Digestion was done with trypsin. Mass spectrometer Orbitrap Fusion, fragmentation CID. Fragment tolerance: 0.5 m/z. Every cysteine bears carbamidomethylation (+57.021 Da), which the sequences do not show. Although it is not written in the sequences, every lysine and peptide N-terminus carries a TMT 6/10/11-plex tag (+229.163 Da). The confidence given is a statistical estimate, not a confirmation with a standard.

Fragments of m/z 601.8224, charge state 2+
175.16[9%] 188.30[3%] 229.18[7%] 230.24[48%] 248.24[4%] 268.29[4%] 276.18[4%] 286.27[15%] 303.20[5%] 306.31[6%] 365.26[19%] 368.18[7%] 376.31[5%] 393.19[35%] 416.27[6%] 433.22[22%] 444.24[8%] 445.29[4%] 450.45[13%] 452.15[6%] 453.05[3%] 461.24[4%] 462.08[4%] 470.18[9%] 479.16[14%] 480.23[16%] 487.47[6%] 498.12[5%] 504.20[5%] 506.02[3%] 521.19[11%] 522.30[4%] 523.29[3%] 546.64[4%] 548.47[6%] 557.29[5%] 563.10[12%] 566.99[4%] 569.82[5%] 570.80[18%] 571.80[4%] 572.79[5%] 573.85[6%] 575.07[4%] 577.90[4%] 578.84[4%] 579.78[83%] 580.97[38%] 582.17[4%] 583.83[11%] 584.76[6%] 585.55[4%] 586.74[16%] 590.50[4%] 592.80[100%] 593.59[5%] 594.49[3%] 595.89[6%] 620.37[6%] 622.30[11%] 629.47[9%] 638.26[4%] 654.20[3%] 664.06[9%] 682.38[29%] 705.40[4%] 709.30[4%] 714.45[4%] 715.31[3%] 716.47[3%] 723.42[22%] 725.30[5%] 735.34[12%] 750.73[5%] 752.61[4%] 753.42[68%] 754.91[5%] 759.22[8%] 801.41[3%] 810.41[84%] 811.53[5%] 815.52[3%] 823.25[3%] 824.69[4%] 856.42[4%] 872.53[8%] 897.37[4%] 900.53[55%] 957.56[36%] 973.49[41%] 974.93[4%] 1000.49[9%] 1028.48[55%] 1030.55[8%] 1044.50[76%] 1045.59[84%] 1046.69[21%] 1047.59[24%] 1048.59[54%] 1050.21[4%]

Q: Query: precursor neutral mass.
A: That works out to 1201.630 Da: (m/z − 1.00728) × 2.

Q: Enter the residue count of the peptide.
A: 9 residues long.

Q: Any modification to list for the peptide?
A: Negative.

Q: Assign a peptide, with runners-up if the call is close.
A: YSTTAFGAR
Assignment confidence: 99%

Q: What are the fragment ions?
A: y1 at 175.16 | y3 at 303.20 | y4 at 450.45 | y5 at 521.19 | y6 at 622.30 | y7 at 723.42 | y8 at 810.41 | b1 at 393.19 | b2 at 480.23 | b4 at 682.38 | b5 at 753.42 | b6 at 900.53 | b7 at 957.56 | b8 at 1028.48 | y2-NH3 at 229.18 | y4-NH3 at 433.22 | y7-H2O at 705.40 | b5-H2O at 735.34 | a1 at 365.26 | a8 at 1000.49 | p-H2O^2 at 592.80 | y5 M+1 at 522.30 | y8 M+1 at 811.53

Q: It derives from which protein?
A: Uncharacterized protein (PAPYR_1509, A0ABQ8UYK7), residues 413 to 421.

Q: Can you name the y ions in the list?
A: y1, y3, y4, y5, y6, y7 and y8.

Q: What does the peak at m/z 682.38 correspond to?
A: The peak at m/z 682.38 is assigned to b4, which represents the first 4 residues (YSTT), charge 1+.